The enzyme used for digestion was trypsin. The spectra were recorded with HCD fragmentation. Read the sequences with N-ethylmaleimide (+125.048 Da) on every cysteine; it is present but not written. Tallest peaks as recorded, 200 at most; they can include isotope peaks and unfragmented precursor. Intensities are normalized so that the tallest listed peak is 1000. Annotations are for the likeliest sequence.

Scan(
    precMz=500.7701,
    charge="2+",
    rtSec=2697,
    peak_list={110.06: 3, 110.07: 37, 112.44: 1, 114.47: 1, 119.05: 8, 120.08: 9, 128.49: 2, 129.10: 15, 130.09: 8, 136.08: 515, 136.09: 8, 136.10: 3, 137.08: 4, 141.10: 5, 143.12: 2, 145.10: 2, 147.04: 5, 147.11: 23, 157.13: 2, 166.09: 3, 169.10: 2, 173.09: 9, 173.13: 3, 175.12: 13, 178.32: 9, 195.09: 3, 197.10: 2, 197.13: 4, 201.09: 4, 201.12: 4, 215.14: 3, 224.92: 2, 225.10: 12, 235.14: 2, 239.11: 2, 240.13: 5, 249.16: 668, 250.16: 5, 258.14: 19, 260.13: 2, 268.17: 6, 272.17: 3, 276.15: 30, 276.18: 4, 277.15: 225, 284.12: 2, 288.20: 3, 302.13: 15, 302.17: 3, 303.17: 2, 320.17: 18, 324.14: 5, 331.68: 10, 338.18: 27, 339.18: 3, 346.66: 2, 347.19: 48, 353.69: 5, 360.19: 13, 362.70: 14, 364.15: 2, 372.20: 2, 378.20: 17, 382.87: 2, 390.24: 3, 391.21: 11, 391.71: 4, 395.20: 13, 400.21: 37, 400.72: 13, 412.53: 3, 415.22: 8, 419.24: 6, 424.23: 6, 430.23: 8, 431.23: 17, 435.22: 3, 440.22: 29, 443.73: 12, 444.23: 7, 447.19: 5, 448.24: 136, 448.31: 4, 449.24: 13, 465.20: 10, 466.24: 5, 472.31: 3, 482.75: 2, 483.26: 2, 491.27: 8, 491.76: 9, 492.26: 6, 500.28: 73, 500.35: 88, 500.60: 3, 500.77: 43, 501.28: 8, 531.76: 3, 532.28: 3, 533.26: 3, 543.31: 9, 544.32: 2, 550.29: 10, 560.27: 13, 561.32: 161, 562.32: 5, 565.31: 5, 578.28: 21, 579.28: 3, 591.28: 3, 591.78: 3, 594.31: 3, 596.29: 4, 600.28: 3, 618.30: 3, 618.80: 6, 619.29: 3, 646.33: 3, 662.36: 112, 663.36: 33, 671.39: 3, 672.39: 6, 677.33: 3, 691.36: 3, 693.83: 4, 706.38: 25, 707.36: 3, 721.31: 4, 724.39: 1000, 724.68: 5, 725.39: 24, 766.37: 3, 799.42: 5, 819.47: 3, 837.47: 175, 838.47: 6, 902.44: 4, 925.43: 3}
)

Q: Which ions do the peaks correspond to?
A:
- y1, 147.11
- y2, 276.15
- y3, 347.19
- y4, 448.24
- y5, 561.32
- y6, 724.39
- y6^2, 362.70
- y7, 837.47
- y7^2, 419.24
- b2, 277.15
- b3, 440.22
- y1-H2O, 129.10
- y1-NH3, 130.09
- y2-H2O, 258.14
- y4-H2O, 430.23
- y5-H2O, 543.31
- y6-H2O, 706.38
- y6-H2O^2, 353.69
- y7-H2O, 819.47
- a2, 249.16
- precursor-H2O^2, 491.76
- precursor-NH3^2, 492.26
- precursor^2, 500.77
- internal TA-CO, 145.10
- internal TA, 173.09
- internal LT-H2O, 197.13
- internal AE, 201.09
- internal LT, 215.14
- internal TAE-H2O, 284.12
- internal TAE, 302.13
- internal YLT-H2O, 360.19
- internal YLT, 378.20
- internal LYL, 390.24
- internal LTAE, 415.22
- internal YLTA, 449.24
- imm Y, 136.08
- imm Y M+1, 137.08
- a2 M+1, 250.16
- precursor^2 M+1, 501.28
- y5-H2O M+1, 544.32
- y5 M+1, 562.32
- y6 M+1, 725.39
- y7 M+1, 838.47

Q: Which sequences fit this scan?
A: YLYLTAEK [0.99]

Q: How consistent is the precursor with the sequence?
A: Theory gives m/z 500.7711; the error is then -2.0 ppm.

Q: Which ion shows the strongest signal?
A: The ion y6 gives the peak at m/z 724.39; it corresponds to the last 6 residues (YLTAEK), charge 1+.